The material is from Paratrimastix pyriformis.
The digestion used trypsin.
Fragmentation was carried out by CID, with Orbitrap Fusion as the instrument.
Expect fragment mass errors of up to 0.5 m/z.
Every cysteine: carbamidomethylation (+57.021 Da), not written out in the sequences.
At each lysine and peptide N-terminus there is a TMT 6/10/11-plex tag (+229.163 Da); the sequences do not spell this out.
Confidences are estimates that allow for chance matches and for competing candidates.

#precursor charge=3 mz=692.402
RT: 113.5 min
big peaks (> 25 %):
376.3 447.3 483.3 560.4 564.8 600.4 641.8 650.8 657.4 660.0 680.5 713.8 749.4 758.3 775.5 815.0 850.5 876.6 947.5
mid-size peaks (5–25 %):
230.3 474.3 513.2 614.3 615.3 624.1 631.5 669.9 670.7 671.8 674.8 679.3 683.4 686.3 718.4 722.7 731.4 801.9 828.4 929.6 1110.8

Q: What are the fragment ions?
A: 376.3: y1; 447.3: y2; 474.3: y8²⁺; 483.3: b7²⁺; 560.4: y3; 564.8: b8²⁺; 600.4: b9²⁺; 614.3: b4; 631.5: y4; 650.8: b10²⁺; 674.8: y11²⁺; 679.3: b11²⁺; 713.8: b12-H2O²⁺; 718.4: y5; 722.7: b12²⁺ or y12-H2O²⁺; 731.4: y12²⁺; 749.4: b13-H2O²⁺; 758.3: b13²⁺; 775.5: y6; 815.0: b14²⁺; 828.4: b6; 850.5: b15²⁺; 876.6: y7; 929.6: y8-H2O; 947.5: y8 or b7-H2O; 1110.8: y9

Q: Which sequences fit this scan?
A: GIVDLTHYATGSALAK
Confidence in the match: very high, 99%

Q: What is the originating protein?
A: asparaginase (PAPYR_932, A0ABQ8UUV0), residues 314 to 329.

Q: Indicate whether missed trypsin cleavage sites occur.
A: None were missed.